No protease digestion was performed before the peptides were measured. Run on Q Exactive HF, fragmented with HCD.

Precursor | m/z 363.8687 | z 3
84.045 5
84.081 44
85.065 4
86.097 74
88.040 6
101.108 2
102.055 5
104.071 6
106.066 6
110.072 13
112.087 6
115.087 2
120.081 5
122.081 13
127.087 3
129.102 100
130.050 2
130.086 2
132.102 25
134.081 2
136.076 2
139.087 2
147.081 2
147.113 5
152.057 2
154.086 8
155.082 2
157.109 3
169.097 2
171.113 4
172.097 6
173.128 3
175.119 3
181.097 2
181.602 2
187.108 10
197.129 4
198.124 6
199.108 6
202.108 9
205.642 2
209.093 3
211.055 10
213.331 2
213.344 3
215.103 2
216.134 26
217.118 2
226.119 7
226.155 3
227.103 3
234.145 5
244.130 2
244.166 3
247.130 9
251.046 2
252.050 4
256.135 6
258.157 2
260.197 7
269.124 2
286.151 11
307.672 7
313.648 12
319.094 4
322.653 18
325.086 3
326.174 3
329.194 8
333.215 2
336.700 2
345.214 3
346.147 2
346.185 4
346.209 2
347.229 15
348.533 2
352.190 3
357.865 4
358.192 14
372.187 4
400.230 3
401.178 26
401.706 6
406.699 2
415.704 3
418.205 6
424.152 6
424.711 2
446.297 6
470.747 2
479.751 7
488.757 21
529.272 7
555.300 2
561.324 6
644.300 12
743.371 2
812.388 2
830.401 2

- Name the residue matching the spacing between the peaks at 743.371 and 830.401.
  The spacing of 87.030 matches serine (S), whose residue mass is 87.032.

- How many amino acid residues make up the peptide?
  Number of residues: 9.

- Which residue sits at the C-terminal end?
  Leucine or isoleucine, symbol L/I.

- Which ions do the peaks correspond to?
  y1 (132.102), y2 (260.197), y3 (347.229), y4 (446.297), y5 (561.324), y6++ (345.214), b2 (286.151), b3 (401.178), b4 (529.272), b5 (644.300), b5++ (322.653), b6 (743.371), b6++ (372.187), b7 (830.401), b7++ (415.704), b8++ (479.751), y6-NH3++ (336.700), b2-NH3 (269.124), b4-H2O++ (256.135), b5-H2O++ (313.648), b7-H2O (812.388), b7-H2O++ (406.699), b8-H2O++ (470.747), a2 (258.157), precursor-H2O+++ (357.865), precursor-NH3+++ (358.192), E-H2O immonium (84.045), K-NH3 immonium (84.081), L/I immonium (86.097), D immonium (88.040), K immonium (101.108), E immonium (102.055), R-NH3 immonium (112.087)

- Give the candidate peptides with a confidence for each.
  REDKDVSKL [0.99]

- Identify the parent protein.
  Tubby-related protein 4 (TULP4, Q9NRJ4), residues 390 to 398.

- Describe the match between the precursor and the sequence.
  The mass error is +1.5 ppm, as the calculated m/z is 363.8681.

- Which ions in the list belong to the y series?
  y1, y2, y3, y4, y5 and y6.

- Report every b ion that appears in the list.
  b2, b3, b4, b5, b6, b7 and b8.